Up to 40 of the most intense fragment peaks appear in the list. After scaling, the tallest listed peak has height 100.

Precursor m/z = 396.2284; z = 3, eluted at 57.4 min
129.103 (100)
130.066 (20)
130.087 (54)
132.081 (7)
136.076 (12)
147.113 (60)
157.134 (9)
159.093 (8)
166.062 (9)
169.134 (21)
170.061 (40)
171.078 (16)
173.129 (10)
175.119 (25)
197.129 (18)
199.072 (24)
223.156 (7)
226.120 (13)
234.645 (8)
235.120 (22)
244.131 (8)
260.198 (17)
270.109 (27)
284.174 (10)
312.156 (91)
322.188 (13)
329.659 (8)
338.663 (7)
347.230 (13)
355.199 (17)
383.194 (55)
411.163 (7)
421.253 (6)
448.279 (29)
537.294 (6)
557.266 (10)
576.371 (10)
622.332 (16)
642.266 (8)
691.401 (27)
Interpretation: [Delta:H(2)C(2)]-LGDAIDKTSLK, probability 90%
Mods: an acetaldehyde adduct on the N-terminus
Precursor error: +2.4 ppm
Backbone bonds with an ion: 9 of 10
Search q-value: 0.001
Protein: Chymotrypsin inhibitor CI-8A (Q967V9)
Organism: Bombyx mori
Order not shown by the fragments: L1-G2
Matched peaks:
147.113 → y1
260.198 → y2
347.230 → y3
448.279 → y4
576.371 → y5
691.401 → y6
197.129 → b2
312.156 → b3
383.194 → b4
129.103 → y1-H2O
130.087 → y1-NH3
169.134 → a2
355.199 → a4
244.131 → int DK

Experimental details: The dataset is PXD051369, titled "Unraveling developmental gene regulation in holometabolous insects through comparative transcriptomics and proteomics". The sample was sourced from Bombyx mori. Recorded for this sample: material: whole animal; time: pupa, day 3 post-pupation; stage: pupa. The peptides result from digestion with trypsin. MS2 spectra: HCD, acquired on Orbitrap Exploris 480.